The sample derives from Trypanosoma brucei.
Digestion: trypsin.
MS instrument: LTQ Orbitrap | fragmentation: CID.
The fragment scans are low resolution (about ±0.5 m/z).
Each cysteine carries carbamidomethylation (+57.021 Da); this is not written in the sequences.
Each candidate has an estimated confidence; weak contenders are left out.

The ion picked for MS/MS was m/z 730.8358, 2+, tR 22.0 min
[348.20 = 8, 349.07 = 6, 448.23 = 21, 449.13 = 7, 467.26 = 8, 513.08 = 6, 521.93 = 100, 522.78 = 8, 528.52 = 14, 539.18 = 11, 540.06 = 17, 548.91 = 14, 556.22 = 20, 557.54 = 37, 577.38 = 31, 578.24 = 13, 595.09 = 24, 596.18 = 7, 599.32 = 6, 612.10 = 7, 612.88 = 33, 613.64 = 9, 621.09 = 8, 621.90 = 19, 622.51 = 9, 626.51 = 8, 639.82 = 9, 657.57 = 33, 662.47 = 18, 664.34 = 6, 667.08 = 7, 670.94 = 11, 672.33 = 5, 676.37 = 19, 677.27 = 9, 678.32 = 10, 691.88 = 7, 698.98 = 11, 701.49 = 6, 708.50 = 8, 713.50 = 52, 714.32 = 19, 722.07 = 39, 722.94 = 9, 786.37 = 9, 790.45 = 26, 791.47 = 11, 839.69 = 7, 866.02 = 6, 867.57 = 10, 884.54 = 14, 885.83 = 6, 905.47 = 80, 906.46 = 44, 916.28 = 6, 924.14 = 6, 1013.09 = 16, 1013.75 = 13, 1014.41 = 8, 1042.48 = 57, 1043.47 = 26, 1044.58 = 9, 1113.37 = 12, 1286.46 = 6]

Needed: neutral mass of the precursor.
Taking the proton mass 1.00728 off the m/z and then multiplying by 2 gives 1459.657 Da.

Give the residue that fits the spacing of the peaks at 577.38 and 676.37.
It works out to 98.99, which fits valine (V) (residue mass 99.07).

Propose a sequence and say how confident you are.
FAEAHDNVELCR
Chance of being right: 99%

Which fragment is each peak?
521.93 = y8++ | 905.47 = y7+ | 1042.48 = y8+ | 906.46 = y7+ M+1 | 722.07 = precursor-H2O++ | 557.54 = y9++ | 657.57 = y11++ | 612.88 = y10-H2O++ | 577.38 = y4+ | 790.45 = y6+ | 1043.47 = y8+ M+1 | 448.23 = y3+ | 556.22 = b5+ | 676.37 = y5+ | 621.90 = y10++ | 884.54 = b8+ | 578.24 = y4+ M+1 | 791.47 = y6+ M+1 | 677.27 = y5+ M+1 | 348.20 = b3+ | 449.13 = y3+ M+1 | 1286.46 = b11+

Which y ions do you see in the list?
y3, y4, y5, y6, y7, y8, y9, y10 and y11.

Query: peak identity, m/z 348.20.
Peak m/z 348.20 -> b3+: the first 3 residues (FAE), charge 1+.

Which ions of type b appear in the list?
b3, b5, b8 and b11.

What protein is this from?
Aminopeptidase (Tb03.48K5.390, Q582Q6), residues 721 to 732.